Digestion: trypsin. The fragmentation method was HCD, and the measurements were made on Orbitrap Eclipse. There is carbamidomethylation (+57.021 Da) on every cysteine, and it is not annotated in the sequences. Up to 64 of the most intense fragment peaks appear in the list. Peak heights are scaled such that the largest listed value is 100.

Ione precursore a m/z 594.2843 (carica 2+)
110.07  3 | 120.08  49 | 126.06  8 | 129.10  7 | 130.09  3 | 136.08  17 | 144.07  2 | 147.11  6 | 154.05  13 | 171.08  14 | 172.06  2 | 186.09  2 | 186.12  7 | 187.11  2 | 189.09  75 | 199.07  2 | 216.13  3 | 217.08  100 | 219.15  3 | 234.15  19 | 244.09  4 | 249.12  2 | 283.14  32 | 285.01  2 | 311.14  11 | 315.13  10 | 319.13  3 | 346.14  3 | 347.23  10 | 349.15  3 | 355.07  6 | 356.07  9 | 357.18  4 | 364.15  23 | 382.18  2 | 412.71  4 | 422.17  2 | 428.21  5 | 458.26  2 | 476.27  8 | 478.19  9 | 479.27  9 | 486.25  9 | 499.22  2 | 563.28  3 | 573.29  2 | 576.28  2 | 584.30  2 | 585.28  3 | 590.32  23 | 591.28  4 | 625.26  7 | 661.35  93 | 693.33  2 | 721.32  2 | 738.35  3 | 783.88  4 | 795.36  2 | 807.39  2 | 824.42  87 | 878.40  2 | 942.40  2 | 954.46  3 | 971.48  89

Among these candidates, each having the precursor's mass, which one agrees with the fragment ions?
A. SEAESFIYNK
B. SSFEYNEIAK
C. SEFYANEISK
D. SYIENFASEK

Answer: C (SEFYANEISK).

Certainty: 99%
Fragment annotation: 120.08 imm(F), 129.10 y1-H2O, 130.09 y1-NH3, 136.08 imm(Y), 147.11 y1, 186.09 int(AN), 189.09 a2, 199.07 b2-H2O, 216.13 y2-H2O, 217.08 b2, 234.15 y2, 244.09 int(NE), 283.14 int(FY-CO), 311.14 int(FY), 315.13 int(ANE), 346.14 b3-H2O, 347.23 y3, 349.15 int(YAN), 357.18 int(NEI), 364.15 b3, 382.18 int(FYA), 412.71 y7^2+, 428.21 int(ANEI), 458.26 y4-H2O, 476.27 y4, 478.19 int(YANE), 486.25 y8^2+, 573.29 y5-NH3, 585.28 p-H2O^2+, 590.32 y5, 661.35 y6, 807.39 y7-NH3, 824.42 y7, 954.46 y8-NH3, 971.48 y8